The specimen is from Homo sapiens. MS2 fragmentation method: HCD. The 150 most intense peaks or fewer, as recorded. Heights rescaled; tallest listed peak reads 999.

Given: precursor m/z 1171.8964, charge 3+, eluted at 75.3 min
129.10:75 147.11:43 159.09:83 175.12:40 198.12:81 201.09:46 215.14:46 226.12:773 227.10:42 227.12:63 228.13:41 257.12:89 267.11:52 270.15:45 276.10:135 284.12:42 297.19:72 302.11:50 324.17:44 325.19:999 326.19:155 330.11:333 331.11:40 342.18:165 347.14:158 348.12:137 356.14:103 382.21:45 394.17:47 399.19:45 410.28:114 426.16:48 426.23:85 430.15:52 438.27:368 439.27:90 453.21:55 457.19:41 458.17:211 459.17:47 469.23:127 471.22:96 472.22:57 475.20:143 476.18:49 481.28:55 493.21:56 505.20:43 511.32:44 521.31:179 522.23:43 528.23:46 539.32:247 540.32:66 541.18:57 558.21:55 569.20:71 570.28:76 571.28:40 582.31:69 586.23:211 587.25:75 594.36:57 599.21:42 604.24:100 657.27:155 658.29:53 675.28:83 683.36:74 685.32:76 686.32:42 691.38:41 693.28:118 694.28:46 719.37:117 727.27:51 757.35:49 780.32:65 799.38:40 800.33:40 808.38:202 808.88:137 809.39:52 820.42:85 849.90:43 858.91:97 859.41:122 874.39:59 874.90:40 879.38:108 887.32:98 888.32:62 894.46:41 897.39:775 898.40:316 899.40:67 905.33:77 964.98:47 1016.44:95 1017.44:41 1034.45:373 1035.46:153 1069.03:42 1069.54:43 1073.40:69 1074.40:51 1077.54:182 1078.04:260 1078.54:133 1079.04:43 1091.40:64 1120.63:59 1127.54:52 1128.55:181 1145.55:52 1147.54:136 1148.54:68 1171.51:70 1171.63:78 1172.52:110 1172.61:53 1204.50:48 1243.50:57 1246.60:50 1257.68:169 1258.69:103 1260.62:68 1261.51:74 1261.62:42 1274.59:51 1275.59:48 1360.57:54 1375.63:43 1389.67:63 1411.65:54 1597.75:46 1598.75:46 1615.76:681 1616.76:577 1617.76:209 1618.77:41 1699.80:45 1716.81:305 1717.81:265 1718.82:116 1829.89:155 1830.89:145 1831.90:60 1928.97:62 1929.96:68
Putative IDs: {"EAM(ox)QQADDWLGVPQVITPEEIIHPDVDEHSV": "99%"}
PTMs: oxidation on M3
Precursor mass error: +7.6 ppm
Backbone bonds with an ion: 22 of 30
Organism: Homo sapiens
Neutral mass: 3512.667 Da
Stretches of unproven order: E1-A2, P13-Q14, P18-E19, P24-D25, V26-D27, H29-V31
Assigned peaks: 342.18: y3 +HSV, 471.22: y4 +E, 685.32: y6 +VD, 897.39: y8 +PD, 1034.45: y9 +H, 1147.54: y10 +I, 1260.62: y11 +I, 1389.67: y12 +E, 1615.76: y14 +PE, 808.38: y14^2, 1716.81: y15 +T, 858.91: y15^2, 1829.89: y16 +I, 1928.97: y17 +V, 964.98: y17^2, 1077.54: y19^2 +PQ, 201.09: b2 +EA, 348.12: b3 +M(ox), 476.18: b4 +Q, 604.24: b5 +Q, 675.28: b6 +A, 905.33: b8 +DD, 1091.40: b9 +W, 1204.50: b10 +L, 1261.51: b11 +G, 324.17: y3-18, 453.21: y4-18, 879.38: y8-18, 1016.44: y9-18, 1597.75: y14-18, 799.38: y14-18^2, 849.90: y15-18^2, 1069.03: y19-17^2, 284.12: b3-64, 330.11: b3-18, 458.17: b4-18, 586.23: b5-18, 657.27: b6-18, 887.32: b8-18, 1073.40: b9-18, 1243.50: b11-18, 198.12: internal PQ-28, 215.14: internal IT, 226.12: internal PQ, 227.10: internal PE, 228.13: internal QV, 257.12: internal QQ, 267.11: internal EH, 276.10: internal M(ox)Q, 302.11: internal DW, 325.19: internal VPQ, 347.14: internal AM(ox)Q, 356.14: internal PEE, 382.21: internal GVPQ, 430.15: internal QADD, 438.27: internal PQVI, 457.19: internal TPEE, 459.17: internal DVDE, 469.23: internal PEEI, 472.22: internal DWLG, 475.20: internal AM(ox)QQ, 539.32: internal PQVIT, 582.31: internal PEEII, 693.28: internal PDVDEH, 719.37: internal PEEIIH, 159.09: imm(W), 227.12: internal PQ+i, 326.19: internal VPQ+i, 331.11: b3-18+i, 439.27: internal PQVI+i, 540.32: internal PQVIT+i, 686.32: y6+i, 694.28: internal PDVDEH+i, 808.88: y14^2+i, 809.39: y14^2+2i, 859.41: y15^2+i, 888.32: b8-18+i, 898.40: y8+i, 899.40: y8+2i, 1017.44: y9-18+i, 1035.46: y9+i, 1069.54: y19-17^2+i, 1074.40: b9-18+i, 1078.04: y19^2+i, 1078.54: y19^2+2i, 1079.04: y19^2+3i, 1148.54: y10+i, 1261.62: y11+i, 1598.75: y14-18+i, 1616.76: y14+i, 1617.76: y14+2i, 1618.77: y14+3i, 1717.81: y15+i, 1718.82: y15+2i, 1830.89: y16+i, 1831.90: y16+2i, 1929.96: y17+i